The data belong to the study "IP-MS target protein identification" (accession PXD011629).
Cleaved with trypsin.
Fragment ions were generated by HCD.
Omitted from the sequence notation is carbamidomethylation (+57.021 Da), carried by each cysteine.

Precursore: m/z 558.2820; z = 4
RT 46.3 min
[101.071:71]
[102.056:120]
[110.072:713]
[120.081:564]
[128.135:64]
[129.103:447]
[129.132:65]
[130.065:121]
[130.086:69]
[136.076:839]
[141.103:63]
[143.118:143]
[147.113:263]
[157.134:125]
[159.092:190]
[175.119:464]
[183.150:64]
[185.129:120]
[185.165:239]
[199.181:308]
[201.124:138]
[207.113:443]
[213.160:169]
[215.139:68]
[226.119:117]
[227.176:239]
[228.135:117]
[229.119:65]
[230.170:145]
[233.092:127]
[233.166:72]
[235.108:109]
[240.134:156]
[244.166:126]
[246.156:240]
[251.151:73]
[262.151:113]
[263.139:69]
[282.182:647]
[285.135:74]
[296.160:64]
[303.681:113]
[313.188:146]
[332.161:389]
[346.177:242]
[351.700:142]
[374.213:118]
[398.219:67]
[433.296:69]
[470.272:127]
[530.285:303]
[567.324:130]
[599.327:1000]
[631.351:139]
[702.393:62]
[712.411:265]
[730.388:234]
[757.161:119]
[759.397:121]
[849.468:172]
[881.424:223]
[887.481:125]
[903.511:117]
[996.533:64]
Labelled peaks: 175.12 (y1+ +R), 374.21 (y3+ +AQ), 599.33 (y5+ +PQ), 712.41 (y6+ +L), 849.47 (y7+ +H), 996.53 (y8+ +F), 185.13 (b2+ +AL), 470.27 (b4+ +RE), 567.32 (b5+ +P), 730.39 (b6+ +Y), 157.13 (a2+), 702.39 (a6+), 398.22 (internal IFH), 101.07 (imm. Q), 102.06 (imm. E), 110.07 (imm. H), 120.08 (imm. F), 136.08 (imm. Y)
Matches:
  ALREPYM(ox)DEIFHLPQAQR [firm]
Elemental formula: C99H152N28O29S | Monoisotopic mass: 2229.1001 Da | Error: -0.5 ppm | Share of listed intensity explained: 41% | Bond coverage: 10 of 17 | Order not fixed by the main ion series: A1-L2, R3-E4, M7-I10, P14-Q15, A16-Q17